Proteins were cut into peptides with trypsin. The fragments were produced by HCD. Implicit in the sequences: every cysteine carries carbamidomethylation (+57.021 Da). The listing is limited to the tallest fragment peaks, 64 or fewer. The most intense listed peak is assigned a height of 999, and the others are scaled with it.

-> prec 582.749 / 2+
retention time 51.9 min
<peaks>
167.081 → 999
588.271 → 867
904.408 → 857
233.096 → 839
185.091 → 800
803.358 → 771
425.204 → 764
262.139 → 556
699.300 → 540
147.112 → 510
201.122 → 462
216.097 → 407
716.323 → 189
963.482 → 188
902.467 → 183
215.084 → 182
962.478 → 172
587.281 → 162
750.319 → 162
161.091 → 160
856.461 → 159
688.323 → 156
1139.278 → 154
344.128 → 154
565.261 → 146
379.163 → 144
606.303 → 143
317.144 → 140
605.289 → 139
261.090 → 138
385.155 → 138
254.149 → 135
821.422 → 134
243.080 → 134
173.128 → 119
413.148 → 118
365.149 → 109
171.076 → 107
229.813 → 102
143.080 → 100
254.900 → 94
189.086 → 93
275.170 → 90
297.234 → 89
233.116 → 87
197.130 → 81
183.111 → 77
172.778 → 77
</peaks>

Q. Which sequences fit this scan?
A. EMTSQYYDK
Certainty: secure, 99%
Could also be: none in contention

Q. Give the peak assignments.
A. y1+ (147.112); int(TS-CO) (161.091); int(TS-H2O) (171.076); int(TS) (189.086); int(SQ) (216.097); a2+ (233.096); b2-H2O+ (243.080); b2+ (261.090); y2+ (262.139); int(TSQ) (317.144); b3-H2O+ (344.128); int(SQY) (379.163); y3+ (425.204); y4+ (588.271); y5-NH3+ (699.300); y5+ (716.323); y6+ (803.358); y7+ (904.408)

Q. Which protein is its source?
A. Lipoprotein (B9G79_17985, A0A1Z3NCY2, Bdellovibrio bacteriovorus), residues 57 to 65.

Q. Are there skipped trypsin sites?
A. No, none.

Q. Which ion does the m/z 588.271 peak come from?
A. For m/z 588.271, the assignment is y4+: the last 4 residues (YYDK), charge 1+.